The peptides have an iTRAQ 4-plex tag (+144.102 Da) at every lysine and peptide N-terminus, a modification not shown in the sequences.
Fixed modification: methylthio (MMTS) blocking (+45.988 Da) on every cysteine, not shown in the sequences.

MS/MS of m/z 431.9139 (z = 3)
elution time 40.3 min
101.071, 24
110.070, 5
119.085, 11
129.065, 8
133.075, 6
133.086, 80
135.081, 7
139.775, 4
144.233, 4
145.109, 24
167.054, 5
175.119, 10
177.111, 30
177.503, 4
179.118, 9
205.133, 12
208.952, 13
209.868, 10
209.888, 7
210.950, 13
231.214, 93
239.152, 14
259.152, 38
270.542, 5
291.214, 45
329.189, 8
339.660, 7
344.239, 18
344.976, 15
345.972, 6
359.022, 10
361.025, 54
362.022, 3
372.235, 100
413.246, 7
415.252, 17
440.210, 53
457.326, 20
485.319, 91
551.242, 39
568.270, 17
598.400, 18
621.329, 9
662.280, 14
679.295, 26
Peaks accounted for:
  372.235 b2+
  485.319 b3+
  440.210 y2+
  291.214 y1+
  551.242 y3-NH3+
  259.152 b1+
  679.295 y4-NH3+
  101.071 imm. Q
  145.109 whole tag
  457.326 a3+
  598.400 b4+
  344.239 a2+
  568.270 y3+
Sequence: NILLQQCK, probability 50% or NLLLQQCK, probability 50%
Leucine and isoleucine cannot be told apart here.
Measured neutral mass: 1292.720 Da

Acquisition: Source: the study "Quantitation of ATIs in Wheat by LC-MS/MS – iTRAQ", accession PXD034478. Organisms in this study: Triticum aestivum and Triticum turgidum subsp. durum. Recorded for this sample: material: wholemeal flour (grain); extract: total extractable protein (50% 1-propanol, Tris-HCl, DTT), tryptic peptides; itraq mix: control cultivar (114, 116) and ATI-silenced line (115, 117). The proteins were cleaved with trypsin. Measured on Q Exactive HF.